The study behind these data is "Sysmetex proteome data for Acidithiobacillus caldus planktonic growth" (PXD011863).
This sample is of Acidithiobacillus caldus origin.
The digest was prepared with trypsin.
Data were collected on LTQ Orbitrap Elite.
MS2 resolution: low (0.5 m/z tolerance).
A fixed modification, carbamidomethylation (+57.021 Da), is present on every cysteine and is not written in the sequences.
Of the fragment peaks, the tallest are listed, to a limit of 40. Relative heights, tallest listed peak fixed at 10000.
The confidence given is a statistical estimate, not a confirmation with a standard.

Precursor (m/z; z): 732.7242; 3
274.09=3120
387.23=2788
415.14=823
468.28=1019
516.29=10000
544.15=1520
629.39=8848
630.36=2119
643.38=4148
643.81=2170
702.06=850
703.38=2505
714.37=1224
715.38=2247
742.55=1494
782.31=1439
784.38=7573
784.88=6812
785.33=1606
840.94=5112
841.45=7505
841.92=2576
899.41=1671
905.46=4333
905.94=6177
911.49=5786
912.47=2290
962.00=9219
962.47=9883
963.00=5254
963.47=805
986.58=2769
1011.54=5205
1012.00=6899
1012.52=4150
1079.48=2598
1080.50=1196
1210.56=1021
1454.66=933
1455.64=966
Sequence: LLLQGQEEPAMDELLELVR (99%)
Elemental formula: C96H162N24O32S
Precursor neutral mass: 2195.151 Da
Fragment annotation: 274.09 is y2; 387.23 is y3; 468.28 is b4; 516.29 is y4; 629.39 is y5; 630.36 is y5 13C; 643.38 is y11^2; 742.55 is y6; 782.31 is b7; 784.38 is b14^2; 840.94 is b15^2; 905.94 is b16^2; 911.49 is b8; 912.47 is b8 13C; 962.47 is b17^2; 986.58 is y8; 1012.00 is b18^2; 1079.48 is b10; 1080.50 is b10 13C; 1210.56 is b11; 1454.66 is b13; 1455.64 is b13 13C